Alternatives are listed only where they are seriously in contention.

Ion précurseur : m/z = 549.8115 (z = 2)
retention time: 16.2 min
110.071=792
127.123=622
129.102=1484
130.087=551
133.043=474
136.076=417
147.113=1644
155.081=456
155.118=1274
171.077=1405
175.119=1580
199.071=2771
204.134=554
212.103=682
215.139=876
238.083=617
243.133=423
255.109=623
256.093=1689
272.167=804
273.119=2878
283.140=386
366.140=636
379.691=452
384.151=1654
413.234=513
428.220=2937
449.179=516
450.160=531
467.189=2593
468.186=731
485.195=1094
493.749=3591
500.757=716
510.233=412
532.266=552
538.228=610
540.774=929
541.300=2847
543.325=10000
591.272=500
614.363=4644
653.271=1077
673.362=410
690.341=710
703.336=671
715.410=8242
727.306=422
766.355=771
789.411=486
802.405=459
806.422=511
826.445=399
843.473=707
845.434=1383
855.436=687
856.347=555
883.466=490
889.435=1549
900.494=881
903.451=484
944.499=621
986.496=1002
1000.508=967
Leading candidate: no peptide assigned

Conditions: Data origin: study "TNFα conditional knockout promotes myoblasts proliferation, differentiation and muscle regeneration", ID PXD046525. The analysed material came from Mus musculus. Experimental condition: material: primary myoblasts; genotype: floxed control (Tnf flox); time: 2 days differentiation; extract: cytoplasmic protein fraction. The sample was digested using trypsin. MS2 spectra: HCD, acquired on Orbitrap Exploris 480.